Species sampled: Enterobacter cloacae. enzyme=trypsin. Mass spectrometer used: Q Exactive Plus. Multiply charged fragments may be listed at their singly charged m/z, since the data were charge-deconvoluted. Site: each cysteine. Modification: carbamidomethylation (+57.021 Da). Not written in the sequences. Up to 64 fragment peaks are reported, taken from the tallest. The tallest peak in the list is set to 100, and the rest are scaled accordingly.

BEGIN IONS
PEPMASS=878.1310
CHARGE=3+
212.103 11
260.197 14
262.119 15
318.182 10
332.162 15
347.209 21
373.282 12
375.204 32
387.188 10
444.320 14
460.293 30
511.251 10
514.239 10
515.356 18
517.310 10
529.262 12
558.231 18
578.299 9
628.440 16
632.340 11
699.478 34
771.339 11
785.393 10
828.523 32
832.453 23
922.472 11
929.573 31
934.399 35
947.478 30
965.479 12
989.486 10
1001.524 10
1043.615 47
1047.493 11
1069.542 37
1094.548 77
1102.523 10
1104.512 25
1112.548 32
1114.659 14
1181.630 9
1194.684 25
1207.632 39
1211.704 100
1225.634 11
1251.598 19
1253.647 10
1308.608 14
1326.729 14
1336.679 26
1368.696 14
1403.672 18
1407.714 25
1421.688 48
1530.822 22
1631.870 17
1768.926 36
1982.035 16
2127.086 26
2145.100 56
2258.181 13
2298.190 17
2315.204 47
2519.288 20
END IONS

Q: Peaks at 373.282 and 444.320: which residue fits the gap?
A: The difference is 71.038, which corresponds to alanine (A), residue mass 71.037.

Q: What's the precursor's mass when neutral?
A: 2631.371 Da. Working: subtract the proton mass 1.00728 from the m/z, then multiply by 3.

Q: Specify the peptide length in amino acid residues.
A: 25 residues in total.

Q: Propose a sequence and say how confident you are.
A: LGFGIYNVHTGFDPANTEALAALLK
Est. probability: 99%

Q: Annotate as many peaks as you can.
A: 260.20 (y(2)) | 262.12 (internal GFG) | 318.18 (b(3)) | 347.21 (a(4)) | 373.28 (y(3)) | 375.20 (b(4)) | 444.32 (y(4)) | 514.24 (internal YNVH) | 515.36 (y(5)) | 628.44 (y(6)) | 699.48 (y(7)) | 828.52 (y(8)) | 929.57 (y(9)) | 1001.52 (b(9)) | 1043.62 (y(10)) | 1114.66 (y(11)) | 1194.68 (y(12)-NH3) | 1211.70 (y(12)) | 1326.73 (y(13)) | 1403.67 (b(13)-H2O) | 1421.69 (b(13)) | 1530.82 (y(15)) | 1631.87 (y(16)) | 1768.93 (y(17)) | 1982.04 (y(19)) | 2127.09 (y(20)-H2O) | 2145.10 (y(20)) | 2258.18 (y(21)) | 2298.19 (y(22)-NH3) | 2315.20 (y(22)) | 2519.29 (y(24))

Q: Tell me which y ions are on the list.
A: y2, y3, y4, y5, y6, y7, y8, y9, y10, y11, y12, y13, y15, y16, y17, y19, y20, y21, y22 and y24.

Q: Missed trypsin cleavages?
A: Missed sites: 0.

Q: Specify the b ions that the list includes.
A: b3, b4, b9 and b13.

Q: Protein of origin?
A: Exoribonuclease 2 (rnb, A0AA42UDK8), residues 408 to 432 (shared; other genes: 1).